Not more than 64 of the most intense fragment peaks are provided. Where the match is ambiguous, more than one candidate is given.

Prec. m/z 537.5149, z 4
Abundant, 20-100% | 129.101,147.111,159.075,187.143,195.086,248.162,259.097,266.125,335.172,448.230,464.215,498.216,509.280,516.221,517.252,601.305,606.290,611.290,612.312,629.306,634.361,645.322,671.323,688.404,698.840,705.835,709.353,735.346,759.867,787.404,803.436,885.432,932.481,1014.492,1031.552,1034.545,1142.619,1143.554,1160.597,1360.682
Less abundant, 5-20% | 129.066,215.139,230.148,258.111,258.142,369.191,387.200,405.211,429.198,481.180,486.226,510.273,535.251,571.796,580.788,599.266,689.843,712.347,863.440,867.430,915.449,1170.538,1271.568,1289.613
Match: GHAYSITGAEEVEDRGNLTK
Confidence in the match: 99%
Mods: none | Chemical formula: C90H143N27O34 | Precursor error: +0.7 ppm | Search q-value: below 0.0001 | Order not shown by the fragments: G1-H2, Y4-S5, R15-L18
Peak labels: 129.066: int GA; 129.101: y1-H2O; 147.111: y1; 159.075: int TG; 187.143: int IT-CO; 195.086: b2; 215.139: int IT; 230.148: y2-H2O; 248.162: y2; 258.111: int GAE; 258.142: y5-NH3(2+); 266.125: b3; 429.198: int AEEV; 498.216: b5-H2O; 516.221: b5; 571.796: y10-H2O(2+); 580.788: y10(2+); 611.290: b6-H2O; 629.306: b6; 645.322: y11(2+); 688.404: y6; 709.353: y13(2+); 712.347: b7-H2O; 759.867: y14(2+); 803.436: y7; 915.449: y8-NH3; 932.481: y8; 1031.552: y9; 1143.554: y10-NH3; 1160.597: y10; 1289.613: y11; 1360.682: y12

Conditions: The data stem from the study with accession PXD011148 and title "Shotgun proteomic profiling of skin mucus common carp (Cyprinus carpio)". In terms of species, the sample is from Cyprinus carpio. The study examines how common carp skin mucus proteins change after exposure to the ciliate parasite Ichthyophthirius multifiliis. Fish were exposed by cohabitation with naturally infected gourami, and their skin mucus was sampled at 1 and 9 days post-exposure, alongside non-exposed controls (3 fish per group). The sample: material: skin mucus; treatment: non-exposed control; group: non-exposed control. Digestion: trypsin. Recorded on TripleTOF 5600.